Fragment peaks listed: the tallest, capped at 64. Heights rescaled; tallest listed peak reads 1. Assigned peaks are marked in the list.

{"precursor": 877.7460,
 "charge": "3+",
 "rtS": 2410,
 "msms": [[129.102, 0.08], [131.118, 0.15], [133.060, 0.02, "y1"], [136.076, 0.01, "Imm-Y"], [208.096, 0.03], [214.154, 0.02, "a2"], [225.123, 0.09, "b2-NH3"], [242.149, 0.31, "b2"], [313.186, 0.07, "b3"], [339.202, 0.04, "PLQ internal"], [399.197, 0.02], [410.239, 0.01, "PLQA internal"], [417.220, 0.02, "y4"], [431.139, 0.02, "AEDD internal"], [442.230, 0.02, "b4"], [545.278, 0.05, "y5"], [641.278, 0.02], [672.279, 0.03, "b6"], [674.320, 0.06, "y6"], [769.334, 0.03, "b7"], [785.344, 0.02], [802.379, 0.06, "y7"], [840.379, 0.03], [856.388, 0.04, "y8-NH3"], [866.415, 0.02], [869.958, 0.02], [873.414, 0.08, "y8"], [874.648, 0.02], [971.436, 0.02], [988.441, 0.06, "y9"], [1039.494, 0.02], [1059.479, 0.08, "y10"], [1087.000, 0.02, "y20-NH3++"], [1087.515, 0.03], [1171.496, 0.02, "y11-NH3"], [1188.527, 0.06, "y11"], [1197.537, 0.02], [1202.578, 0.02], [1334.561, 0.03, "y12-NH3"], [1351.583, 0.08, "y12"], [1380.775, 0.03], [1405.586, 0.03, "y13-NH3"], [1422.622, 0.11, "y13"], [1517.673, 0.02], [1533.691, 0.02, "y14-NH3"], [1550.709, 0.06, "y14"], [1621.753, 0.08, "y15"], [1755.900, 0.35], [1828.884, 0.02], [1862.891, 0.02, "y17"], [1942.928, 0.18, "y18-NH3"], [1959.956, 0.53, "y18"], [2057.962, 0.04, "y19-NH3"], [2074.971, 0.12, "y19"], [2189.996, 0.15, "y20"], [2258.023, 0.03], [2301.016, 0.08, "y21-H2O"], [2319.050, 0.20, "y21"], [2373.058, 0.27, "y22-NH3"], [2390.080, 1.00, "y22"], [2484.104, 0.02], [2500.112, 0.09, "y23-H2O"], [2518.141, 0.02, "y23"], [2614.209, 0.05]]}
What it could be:
1. LQAEDDPLQAKAYEADAQEQRGAN	0.99
Modified residues: none; Elemental formula: C109H171N33O43; Calculated mass: 2630.2209 Da; Bonds covered: 20 of 23; Protein: Defensin-6 (DEFA6, Q01524); Taxon: Homo sapiens; Neutral mass: 2630.216 Da; Residues whose order the peaks leave open: L8-Q9, R21-A23

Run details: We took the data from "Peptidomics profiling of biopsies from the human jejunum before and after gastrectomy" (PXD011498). Sample organism: Homo sapiens. Sample details: material: jejunum biopsy tissue; extract: peptides, guanidine HCl homogenate, acetonitrile precipitation, HLB solid phase extraction, reduced and alkylated. Peptides analyzed as is, no protease digest. Recorded on Q Exactive.